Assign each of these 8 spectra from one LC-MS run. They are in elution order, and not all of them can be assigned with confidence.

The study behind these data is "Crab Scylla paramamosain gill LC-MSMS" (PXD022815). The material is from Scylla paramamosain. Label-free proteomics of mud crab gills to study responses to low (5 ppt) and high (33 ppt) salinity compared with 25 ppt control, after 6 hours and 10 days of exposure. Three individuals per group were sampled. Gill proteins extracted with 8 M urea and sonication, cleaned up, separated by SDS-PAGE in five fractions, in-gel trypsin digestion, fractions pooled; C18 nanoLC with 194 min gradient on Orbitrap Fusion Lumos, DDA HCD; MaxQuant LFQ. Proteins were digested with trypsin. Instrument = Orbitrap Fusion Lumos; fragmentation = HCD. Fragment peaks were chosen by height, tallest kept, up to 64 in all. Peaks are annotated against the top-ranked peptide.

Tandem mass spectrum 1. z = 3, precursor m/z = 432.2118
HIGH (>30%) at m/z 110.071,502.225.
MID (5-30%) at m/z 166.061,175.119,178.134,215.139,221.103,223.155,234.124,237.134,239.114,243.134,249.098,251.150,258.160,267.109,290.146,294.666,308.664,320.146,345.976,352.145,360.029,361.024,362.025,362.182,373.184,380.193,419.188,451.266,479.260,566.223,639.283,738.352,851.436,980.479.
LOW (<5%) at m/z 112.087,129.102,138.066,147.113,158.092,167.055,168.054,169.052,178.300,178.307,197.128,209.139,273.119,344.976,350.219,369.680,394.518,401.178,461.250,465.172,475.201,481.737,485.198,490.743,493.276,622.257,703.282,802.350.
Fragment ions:
ion	m/z
y1	175.119
y2	290.146
y3	419.188
y4	566.223
y5	703.282
y5^2	352.145
y6	802.350
y9^3	394.518
b2	251.150
b3	380.193
b4	493.276
y1-NH3	158.092
y2-NH3	273.119
y3-H2O	401.178
y4-CH4SO	502.225
y5-CH4SO	639.283
y5-CH4SO^2	320.146
y6-CH4SO	738.352
y7-CH4SO	851.436
y8-CH4SO	980.479
b3-H2O	362.182
a2	223.155
int(IVH)	350.219
int(HEIV)	479.260
immonium H	110.071
immonium R-NH3	112.087
Putative peptide: IHEIVHM[Oxidation]EDR
Assignment confidence: 0.99
Formula: C54H87N17O18S
Monoisotopic mass: 1293.6136 Da
Mass error: +0.0 ppm
Bond coverage: 9 of 9
Stretches of unproven order: none

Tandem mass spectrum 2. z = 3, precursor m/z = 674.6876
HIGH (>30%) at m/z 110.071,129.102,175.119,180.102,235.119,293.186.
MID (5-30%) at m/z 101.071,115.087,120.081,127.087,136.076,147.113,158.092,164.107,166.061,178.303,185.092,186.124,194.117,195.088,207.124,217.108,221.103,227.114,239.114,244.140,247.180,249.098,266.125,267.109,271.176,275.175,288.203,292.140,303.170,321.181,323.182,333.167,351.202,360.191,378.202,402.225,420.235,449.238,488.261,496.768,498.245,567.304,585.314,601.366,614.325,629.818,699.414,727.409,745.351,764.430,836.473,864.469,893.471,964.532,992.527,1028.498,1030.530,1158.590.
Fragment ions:
ion	m/z
y1	175.119
y2	288.203
y5	601.366
y6	764.430
y7	893.471
y8	1030.530
y9	1158.590
b2	244.140
b6	614.325
b7	727.409
b8	864.469
b9	992.527
b9^2	496.768
b11^2	629.818
y1-NH3	158.092
y2-NH3	271.176
b2-NH3	227.114
b3-H2O	323.182
a7	699.414
a8	836.473
a9	964.532
immonium Q	101.071
immonium H	110.071
immonium Y	136.076
Putative peptide: SRPVSSLHQHEYLAELR
Assignment confidence: 0.99
Formula: C88H140N28O27
Monoisotopic mass: 2021.0443 Da
Mass error: -1.6 ppm
Bond coverage: 10 of 16
Stretches of unproven order: S1-R2, P3-S6, L13-E15

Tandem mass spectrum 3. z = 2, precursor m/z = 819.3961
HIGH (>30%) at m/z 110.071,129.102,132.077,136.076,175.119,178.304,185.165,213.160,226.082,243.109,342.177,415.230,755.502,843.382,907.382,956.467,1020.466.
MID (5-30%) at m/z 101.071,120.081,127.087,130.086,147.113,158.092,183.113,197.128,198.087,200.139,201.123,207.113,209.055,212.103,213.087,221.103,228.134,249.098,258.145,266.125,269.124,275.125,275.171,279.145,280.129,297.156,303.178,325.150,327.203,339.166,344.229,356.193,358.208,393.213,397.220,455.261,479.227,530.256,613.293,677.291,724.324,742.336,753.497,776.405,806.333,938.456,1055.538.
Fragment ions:
ion	m/z
y1	147.113
y3	275.171
y5	479.227
b2	213.160
b3	327.203
b4	455.261
y1-H2O	129.102
y1-NH3	130.086
y2-H2O	200.139
y2-NH3	201.123
y3-NH3	258.145
y4-CH4SO	358.208
y5-CH4SO	415.230
y6-CH4SO	530.256
y7-CH4SO	677.291
y8-CH4SO	806.333
y9-CH4SO	907.382
y10-CH4SO	1020.466
a2	185.165
immonium Q	101.071
Putative peptide: VINQVLTEM[Oxidation]DGM[Oxidation]GAK
Assignment confidence: 0.90
Formula: C67H116N18O25S2
Monoisotopic mass: 1636.7800 Da
Mass error: -1.5 ppm
Bond coverage: 6 of 14
Stretches of unproven order: V1-I2, V5-D10, G11-M12, G13-A14

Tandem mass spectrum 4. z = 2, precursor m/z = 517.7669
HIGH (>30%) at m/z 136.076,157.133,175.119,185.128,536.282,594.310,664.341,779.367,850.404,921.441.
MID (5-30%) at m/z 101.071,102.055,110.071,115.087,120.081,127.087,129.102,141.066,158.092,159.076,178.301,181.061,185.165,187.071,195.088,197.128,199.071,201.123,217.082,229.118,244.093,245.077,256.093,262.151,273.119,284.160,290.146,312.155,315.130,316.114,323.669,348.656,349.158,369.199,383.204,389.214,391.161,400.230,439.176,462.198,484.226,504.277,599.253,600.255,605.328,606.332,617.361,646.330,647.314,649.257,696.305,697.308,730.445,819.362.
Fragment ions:
ion	m/z
y1	175.119
y2	290.146
y3	389.214
y4	536.282
y5	664.341
y6	779.367
y7	850.404
y8	921.441
b2	185.128
y1-NH3	158.092
y2-NH3	273.119
y5-NH3	647.314
y5-H2O^2	323.669
a2	157.133
int(AD-CO)	159.076
int(AD)	187.071
int(DQ)	244.093
int(ADQ)	315.130
int(DQF)	391.161
int(ADQF)	462.198
immonium Q	101.071
immonium F	120.081
Putative peptide: IAADQFVDR
Assignment confidence: 0.99
Formula: C45H71N13O15
Monoisotopic mass: 1033.5193 Da
Mass error: -0.0 ppm
Bond coverage: 8 of 8
Stretches of unproven order: none

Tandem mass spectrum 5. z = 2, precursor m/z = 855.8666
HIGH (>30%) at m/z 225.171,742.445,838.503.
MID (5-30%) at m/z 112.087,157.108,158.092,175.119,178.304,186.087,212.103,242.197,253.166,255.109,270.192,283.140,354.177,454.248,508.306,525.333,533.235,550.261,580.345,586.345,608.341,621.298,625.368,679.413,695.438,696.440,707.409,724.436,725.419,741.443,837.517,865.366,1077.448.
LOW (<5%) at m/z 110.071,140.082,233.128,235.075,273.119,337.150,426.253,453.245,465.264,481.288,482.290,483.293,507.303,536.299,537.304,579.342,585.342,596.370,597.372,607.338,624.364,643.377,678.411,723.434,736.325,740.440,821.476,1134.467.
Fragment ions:
ion	m/z
y1	175.119
y4	550.261
y5	621.298
y6	736.325
y7	865.366
y9	1077.448
b2	186.087
b3	273.119
b5	533.235
y1-H2O	157.108
b3-H2O	255.109
a2	158.092
immonium R-NH3	112.087
Putative peptide: NASM[Oxidation]LTPDEDAPYDR
Assignment confidence: 0.90
Formula: C70H107N19O29S
Monoisotopic mass: 1709.7203 Da
Mass error: -1.0 ppm
Bond coverage: 9 of 14
Stretches of unproven order: N1-A2, M4-L5, P7-D8, P12-D14

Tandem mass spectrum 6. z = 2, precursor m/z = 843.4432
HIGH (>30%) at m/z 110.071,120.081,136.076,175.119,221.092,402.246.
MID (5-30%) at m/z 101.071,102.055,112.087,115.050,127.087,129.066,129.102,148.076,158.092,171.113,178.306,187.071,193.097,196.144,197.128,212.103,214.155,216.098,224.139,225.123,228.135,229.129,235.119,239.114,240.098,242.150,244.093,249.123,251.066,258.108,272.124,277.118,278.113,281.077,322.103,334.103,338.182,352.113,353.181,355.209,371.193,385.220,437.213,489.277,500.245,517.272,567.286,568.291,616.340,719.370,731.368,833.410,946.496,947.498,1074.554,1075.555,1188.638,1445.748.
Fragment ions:
ion	m/z
y1	175.119
y4	489.277
y6	719.370
y7	833.410
y8	946.496
y9	1074.554
b2	242.150
b3	371.193
y1-NH3	158.092
b2-H2O	224.139
b2-NH3	225.123
b3-H2O	353.181
a1	101.071
a2	214.155
immonium E	102.055
immonium R-NH3	112.087
y8 M+1	947.498
Putative peptide: QLEQIQLNTENISR
Assignment confidence: 0.99
Formula: C70H120N22O26
Monoisotopic mass: 1684.8744 Da
Mass error: -1.5 ppm
Bond coverage: 8 of 13
Stretches of unproven order: Q1-L2, Q4-I5, T9-E10, N11-S13

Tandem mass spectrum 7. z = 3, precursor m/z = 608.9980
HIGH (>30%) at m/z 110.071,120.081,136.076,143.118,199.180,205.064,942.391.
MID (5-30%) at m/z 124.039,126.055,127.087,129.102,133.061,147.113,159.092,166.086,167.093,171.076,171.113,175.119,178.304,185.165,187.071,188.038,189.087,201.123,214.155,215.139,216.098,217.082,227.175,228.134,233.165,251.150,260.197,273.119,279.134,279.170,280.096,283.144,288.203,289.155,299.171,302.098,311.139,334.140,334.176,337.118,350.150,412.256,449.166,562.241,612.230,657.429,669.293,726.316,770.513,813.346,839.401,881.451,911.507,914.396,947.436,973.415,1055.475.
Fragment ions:
ion	m/z
y1	147.113
y2	260.197
y6	657.429
y7	770.513
b2	217.082
b5^2	273.119
b8	813.346
b9	942.391
b10	1055.475
y1-H2O	129.102
a2	189.087
a9	914.396
Putative peptide: SEGDRPGNELIVQAVLK
Assignment confidence: 0.90
Formula: C78H133N23O27
Monoisotopic mass: 1823.9741 Da
Mass error: -1.1 ppm
Bond coverage: 8 of 16
Stretches of unproven order: S1-E2, G3-R5, P6-N8, V12-V15

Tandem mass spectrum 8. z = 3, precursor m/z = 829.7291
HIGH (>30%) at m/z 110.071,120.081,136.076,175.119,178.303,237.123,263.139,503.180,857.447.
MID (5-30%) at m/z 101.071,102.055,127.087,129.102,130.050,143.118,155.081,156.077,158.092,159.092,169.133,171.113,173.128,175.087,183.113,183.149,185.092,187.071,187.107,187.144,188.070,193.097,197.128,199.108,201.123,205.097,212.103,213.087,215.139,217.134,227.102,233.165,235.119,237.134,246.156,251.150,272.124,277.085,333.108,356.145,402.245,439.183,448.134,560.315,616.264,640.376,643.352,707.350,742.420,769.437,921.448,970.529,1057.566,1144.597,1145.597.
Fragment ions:
ion	m/z
y1	175.119
y2	246.156
y5	560.315
y6	707.350
y8	921.448
y1-NH3	158.092
y6-CH4SO	643.352
y7-CH4SO	742.420
y8-CH4SO	857.447
y9-CH4SO	970.529
y10-CH4SO	1057.566
y11-CH4SO	1144.597
a2	237.123
immonium Q	101.071
immonium E	102.055
immonium Y	136.076
y11-CH4SO M+1	1145.597
Putative peptide: TYPEEM[Oxidation]IQTGISSIDVM[Oxidation]NSIAR
Assignment confidence: 0.60